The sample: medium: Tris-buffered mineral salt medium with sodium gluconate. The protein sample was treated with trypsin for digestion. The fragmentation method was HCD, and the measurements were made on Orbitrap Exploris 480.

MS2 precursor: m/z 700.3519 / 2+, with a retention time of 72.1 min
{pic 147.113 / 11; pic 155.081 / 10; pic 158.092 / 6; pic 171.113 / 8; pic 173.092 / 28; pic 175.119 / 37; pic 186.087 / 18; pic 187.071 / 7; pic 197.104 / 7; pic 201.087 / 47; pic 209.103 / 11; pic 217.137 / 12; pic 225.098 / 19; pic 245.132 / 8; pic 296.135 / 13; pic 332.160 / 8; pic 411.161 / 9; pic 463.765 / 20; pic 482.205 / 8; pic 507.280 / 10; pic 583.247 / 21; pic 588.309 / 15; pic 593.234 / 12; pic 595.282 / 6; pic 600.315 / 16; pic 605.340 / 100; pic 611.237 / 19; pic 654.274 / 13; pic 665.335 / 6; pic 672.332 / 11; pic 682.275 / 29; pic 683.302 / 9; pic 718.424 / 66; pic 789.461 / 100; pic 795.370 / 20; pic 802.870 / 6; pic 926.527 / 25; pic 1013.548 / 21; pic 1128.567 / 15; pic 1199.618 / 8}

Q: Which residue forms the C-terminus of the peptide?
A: Arginine, written R.

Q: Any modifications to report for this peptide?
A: None to report.

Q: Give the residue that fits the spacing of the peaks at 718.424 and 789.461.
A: It works out to 71.037, which fits alanine (A) (residue mass 71.037).

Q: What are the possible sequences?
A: AEADSHALPYAVR, very strong

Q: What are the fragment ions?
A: 158.092 is y(1)-NH3 | 171.113 is internal AV | 173.092 is a(2) | 175.119 is y(1) | 187.071 is internal AD | 197.104 is internal SH-CO | 201.087 is b(2) | 209.103 is internal HA | 225.098 is internal SH | 296.135 is internal SHA | 332.160 is internal PYA | 411.161 is internal ADSH | 463.765 is y(8)++ | 507.280 is y(9)++ | 583.247 is a(6) | 588.309 is y(5)-NH3 | 593.234 is b(6)-H2O | 600.315 is y(11)++ | 605.340 is y(5) | 611.237 is b(6) | 682.275 is b(7) | 718.424 is y(6) | 789.461 is y(7) | 795.370 is b(8) | 926.527 is y(8) | 1013.548 is y(9) | 1128.567 is y(10) | 1199.618 is y(11)

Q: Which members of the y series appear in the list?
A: y1, y5, y6, y7, y8, y9, y10 and y11.

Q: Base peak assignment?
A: The ion observed at m/z 789.461 is y(7). It represents the last 7 residues (ALPYAVR), charge 1+.

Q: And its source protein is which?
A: DUF484 family protein (Rmet_0056, Q1LSD4), residues 85 to 97.